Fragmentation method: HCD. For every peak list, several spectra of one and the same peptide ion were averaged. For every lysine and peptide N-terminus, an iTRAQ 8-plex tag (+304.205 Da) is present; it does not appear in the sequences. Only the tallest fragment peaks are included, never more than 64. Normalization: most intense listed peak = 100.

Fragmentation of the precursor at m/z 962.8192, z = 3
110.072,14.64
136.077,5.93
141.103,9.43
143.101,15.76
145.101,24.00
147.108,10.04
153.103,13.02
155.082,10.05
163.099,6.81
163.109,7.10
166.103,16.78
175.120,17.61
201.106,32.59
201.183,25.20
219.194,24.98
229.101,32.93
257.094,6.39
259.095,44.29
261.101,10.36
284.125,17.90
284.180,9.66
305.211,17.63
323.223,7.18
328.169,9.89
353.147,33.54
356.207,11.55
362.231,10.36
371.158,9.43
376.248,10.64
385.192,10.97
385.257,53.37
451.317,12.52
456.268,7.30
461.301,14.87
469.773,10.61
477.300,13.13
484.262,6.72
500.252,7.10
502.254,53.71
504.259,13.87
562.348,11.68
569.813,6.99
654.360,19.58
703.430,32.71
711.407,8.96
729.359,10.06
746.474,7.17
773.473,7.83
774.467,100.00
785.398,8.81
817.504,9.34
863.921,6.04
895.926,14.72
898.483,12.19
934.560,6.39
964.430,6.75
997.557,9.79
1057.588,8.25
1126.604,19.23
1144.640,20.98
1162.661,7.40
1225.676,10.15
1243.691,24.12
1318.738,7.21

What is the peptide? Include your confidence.
ATPHINAEM[Oxidation]GDFADVVLMPGDPLR (99%)

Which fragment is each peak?
385.26 (y_3+) | 654.36 (y_6+) | 305.21 (intact tag) | 175.12 (y_1+) | 895.93 (b_14++) | 110.07 (Imm-H) | 477.30 (b_2+) | 898.48 (y_8+) | 356.21 (b_4++) | 376.25 (b_1+) | 469.77 (b_6++) | 729.36 (b_11++) | 997.56 (y_9+) | 711.41 (b_4+) | 785.40 (y_7+) | 569.81 (b_8++)

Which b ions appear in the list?
b1, b2, b4, b6, b8, b11 and b14.